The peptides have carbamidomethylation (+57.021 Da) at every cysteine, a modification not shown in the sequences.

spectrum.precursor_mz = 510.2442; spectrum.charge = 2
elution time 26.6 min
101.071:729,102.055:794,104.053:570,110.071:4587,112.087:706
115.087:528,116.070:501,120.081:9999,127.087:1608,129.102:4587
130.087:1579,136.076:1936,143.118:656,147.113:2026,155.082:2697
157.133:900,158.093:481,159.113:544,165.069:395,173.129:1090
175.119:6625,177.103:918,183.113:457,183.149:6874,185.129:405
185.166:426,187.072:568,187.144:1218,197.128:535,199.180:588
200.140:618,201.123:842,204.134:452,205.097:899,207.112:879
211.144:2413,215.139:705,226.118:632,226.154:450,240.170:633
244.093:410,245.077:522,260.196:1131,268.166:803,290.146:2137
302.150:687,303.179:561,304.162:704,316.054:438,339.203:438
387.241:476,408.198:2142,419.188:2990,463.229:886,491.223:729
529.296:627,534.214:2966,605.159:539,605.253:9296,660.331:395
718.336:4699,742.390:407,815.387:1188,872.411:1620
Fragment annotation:
* 175.119 = y1
* 290.146 = y2
* 419.188 = y3
* 534.214 = y4
* 605.253 = y5
* 718.336 = y6
* 815.387 = y7
* 408.198 = y7^2
* 872.411 = y8
* 205.097 = b2
* 302.150 = b3
* 158.093 = y1-NH3
* 177.103 = a2
* 127.087 = GP-CO internal
* 155.082 = GP internal
* 157.133 = LA-CO internal
* 183.149 = PL-CO internal
* 185.129 = LA internal
* 187.072 = AD internal
* 211.144 = PL internal
* 245.077 = DE internal
* 268.166 = GPL internal
* 339.203 = GPLA internal
* 102.055 = immonium E
* 112.087 = immonium R-NH3
* 120.081 = immonium F
Match: FGPLADEDR (confident, 99%)
Precursor mass error: +1.8 ppm
Order taken from the database: none

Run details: The peptides result from digestion with trypsin. Recorded with HCD fragmentation (instrument: Q Exactive Plus).